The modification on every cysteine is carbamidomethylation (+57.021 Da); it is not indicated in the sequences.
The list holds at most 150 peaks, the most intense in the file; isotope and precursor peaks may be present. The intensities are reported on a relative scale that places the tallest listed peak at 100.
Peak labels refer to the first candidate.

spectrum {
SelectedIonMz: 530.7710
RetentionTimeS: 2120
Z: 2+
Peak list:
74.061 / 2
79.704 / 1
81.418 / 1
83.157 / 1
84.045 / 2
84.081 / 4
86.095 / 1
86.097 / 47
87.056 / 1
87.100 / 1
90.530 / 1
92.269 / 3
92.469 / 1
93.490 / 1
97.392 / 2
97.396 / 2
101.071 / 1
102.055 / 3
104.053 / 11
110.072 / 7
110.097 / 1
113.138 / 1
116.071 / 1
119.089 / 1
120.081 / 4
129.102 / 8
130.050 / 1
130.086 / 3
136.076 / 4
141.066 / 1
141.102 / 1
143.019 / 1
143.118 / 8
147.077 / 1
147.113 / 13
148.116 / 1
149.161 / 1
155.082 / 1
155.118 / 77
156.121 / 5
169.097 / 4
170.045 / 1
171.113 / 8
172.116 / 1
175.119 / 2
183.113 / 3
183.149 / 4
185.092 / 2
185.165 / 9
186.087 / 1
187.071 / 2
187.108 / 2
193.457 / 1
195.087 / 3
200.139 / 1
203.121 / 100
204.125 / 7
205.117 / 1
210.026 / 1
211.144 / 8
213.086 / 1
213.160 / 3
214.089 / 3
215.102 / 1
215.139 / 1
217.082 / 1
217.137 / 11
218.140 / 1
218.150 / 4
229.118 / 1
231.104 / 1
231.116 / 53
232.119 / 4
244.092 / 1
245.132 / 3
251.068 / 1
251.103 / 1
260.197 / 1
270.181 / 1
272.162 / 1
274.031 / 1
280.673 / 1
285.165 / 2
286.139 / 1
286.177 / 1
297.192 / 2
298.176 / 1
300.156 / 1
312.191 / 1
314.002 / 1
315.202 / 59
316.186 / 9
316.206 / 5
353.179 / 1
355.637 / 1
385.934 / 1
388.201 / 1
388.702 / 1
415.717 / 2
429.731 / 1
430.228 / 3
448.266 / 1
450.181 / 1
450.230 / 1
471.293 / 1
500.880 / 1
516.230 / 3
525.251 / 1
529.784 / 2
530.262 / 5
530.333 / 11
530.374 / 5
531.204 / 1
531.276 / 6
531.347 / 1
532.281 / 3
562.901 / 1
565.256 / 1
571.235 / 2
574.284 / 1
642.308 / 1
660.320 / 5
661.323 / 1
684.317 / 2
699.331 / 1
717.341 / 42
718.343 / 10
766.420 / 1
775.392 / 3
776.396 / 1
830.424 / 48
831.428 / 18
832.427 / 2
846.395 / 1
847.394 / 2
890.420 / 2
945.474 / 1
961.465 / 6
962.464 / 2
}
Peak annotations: 74.061 is Imm-T; 84.045 is Imm-E-H2O; 84.081 is Imm-K-NH3; 86.097 is Imm-L/I; 87.100 is Imm-L/I 13C; 102.055 is Imm-E; 104.053 is Imm-M; 129.102 is y1-H2O; 130.086 is y1-NH3; 141.102 is int. PA-CO; 143.118 is int. LG-CO; 147.113 is y1; 148.116 is y1 13C; 169.097 is int. PA; 171.113 is int. LG; 172.116 is int. LG 13C; 185.092 is int. DP-CO; 187.071 is int. GE; 200.139 is y2-H2O; 203.121 is a2; 204.125 is a2 13C; 213.086 is int. DP; 217.082 is int. TD; 217.137 is int. ML-CO; 218.140 is int. ML-CO 13C; 218.150 is y2; 231.116 is b2; 232.119 is b2 13C; 245.132 is int. ML; 297.192 is y3-H2O; 298.176 is y3-NH3; 300.156 is int. LGE; 315.202 is y3; 316.206 is y3 13C; 415.717 is y8++; 430.228 is y4; 642.308 is y6-H2O; 660.320 is y6; 661.323 is y6 13C; 699.331 is y7-H2O; 717.341 is y7; 718.343 is y7 13C; 830.424 is y8; 831.428 is y8 13C; 832.427 is y8 13C2; 961.465 is y9; 962.464 is y9 13C
Match: VMLGETDPAK
Chance of being right: 0.99
Elemental formula: C45H77N11O16S
Theoretical neutral mass: 1059.5270 Da
Mass error: +0.4 ppm
Share of listed intensity explained: 67%
Backbone bonds with an ion: 8 of 9
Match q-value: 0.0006
Measured neutral mass: 1059.527 Da
Stretches of unproven order: E5-T6

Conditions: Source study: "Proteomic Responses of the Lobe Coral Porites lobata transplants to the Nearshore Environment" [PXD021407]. Sample organism: Porites lobata. Conditions of this sample: material: coral fragment; extract: host S9 post-mitochondrial protein fraction, tryptic digest. Cleaved with trypsin. Setup: Q Exactive, HCD.